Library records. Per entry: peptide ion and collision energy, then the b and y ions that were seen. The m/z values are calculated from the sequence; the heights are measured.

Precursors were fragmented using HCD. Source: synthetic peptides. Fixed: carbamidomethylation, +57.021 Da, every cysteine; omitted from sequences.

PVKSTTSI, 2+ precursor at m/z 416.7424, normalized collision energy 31
735.42|39 [y7]
701.38|27 [b7]
636.36|60 [y6]
614.35|20 [b6]
513.30|8 [b5]
508.26|5 [y5]
421.23|3 [y4]
412.26|20 [b4]
351.20|6 [b7++]
325.22|19 [b3]
320.18|19 [y3]
307.68|4 [b6++]
219.13|100 [y2]
197.13|36 [b2]
132.10|95 [y1]

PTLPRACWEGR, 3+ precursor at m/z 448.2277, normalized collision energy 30
778.33|4 [y6]
623.31|100 [y10++]
572.79|42 [y9++]
547.26|2 [y4]
516.25|45 [y8++]
467.72|1 [y7++]
361.18|3 [y3]
232.14|16 [y2]
199.11|9 [b2]
181.10|10 [y3++]
175.12|6 [y1]

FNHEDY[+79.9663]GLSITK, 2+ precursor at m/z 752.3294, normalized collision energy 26
1357.55|2 [b11]
1256.50|6 [b10]
1242.54|13 [y10]
1105.48|12 [y9]
1056.38|7 [b8]
976.44|19 [y8]
861.41|7 [y7]
678.80|20 [y11++]
643.25|6 [b5]
621.77|100 [y10++]
618.38|3 [y6]
528.22|6 [b4]
448.28|9 [y4]
399.18|15 [b3]
361.24|3 [y3]
262.12|2 [b2]
248.16|19 [y2]
147.11|11 [y1]

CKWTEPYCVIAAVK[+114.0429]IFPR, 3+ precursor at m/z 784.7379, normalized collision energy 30
1387.79|4 [y11]
1337.60|3 [b10]
1227.76|12 [y10]
1224.52|20 [b9]
1128.69|44 [y9]
1125.45|13 [b8]
1032.54|3 [y16++]
1015.60|100 [y8]
965.42|14 [b7]
944.57|68 [y7]
873.53|39 [y6]
824.46|7 [y13++]
774.46|43 [y5]
740.34|3 [b12++]
705.30|33 [b5]
704.82|7 [b11++]
694.40|3 [y11++]
669.30|7 [b10++]
612.76|19 [b9++]
576.26|6 [b4]
564.85|5 [y9++]
563.23|30 [b8++]
532.32|31 [y4]
508.31|7 [y8++]
483.21|4 [b7++]
475.21|11 [b3]
472.79|8 [y7++]
437.27|9 [y6++]
419.24|34 [y3]
401.68|8 [b6++]
387.73|5 [y5++]
289.13|16 [b2]
272.17|36 [y2]
175.12|7 [y1]

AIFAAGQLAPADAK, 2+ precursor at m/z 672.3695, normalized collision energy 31
1159.61|11 [y12]
1012.54|19 [y11]
941.51|41 [y10]
870.47|56 [y9]
843.47|2 [b9]
813.45|6 [y8]
772.44|4 [b8]
685.39|25 [y7]
659.35|7 [b7]
580.31|4 [y12++]
572.30|38 [y6]
531.29|3 [b6]
506.77|1 [y11++]
501.27|100 [y5]
474.27|10 [b5]
403.23|23 [b4]
333.18|6 [y3]
332.20|42 [b3]
218.15|14 [y2]
185.13|28 [b2]
147.11|6 [y1]

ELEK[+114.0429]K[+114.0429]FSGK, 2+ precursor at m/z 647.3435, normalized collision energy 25
1147.57|15 [b8]
1090.55|26 [b7]
1051.55|70 [y7]
1003.52|30 [b6]
922.51|68 [y6]
856.45|24 [b5]
680.37|100 [y5]
614.31|21 [b4]
582.82|52 [y8++]
526.28|95 [y7++]
461.76|43 [y6++]
438.23|71 [y4]
372.18|20 [b3]
291.17|72 [y3]
243.13|29 [b2]
204.13|51 [y2]
147.11|18 [y1]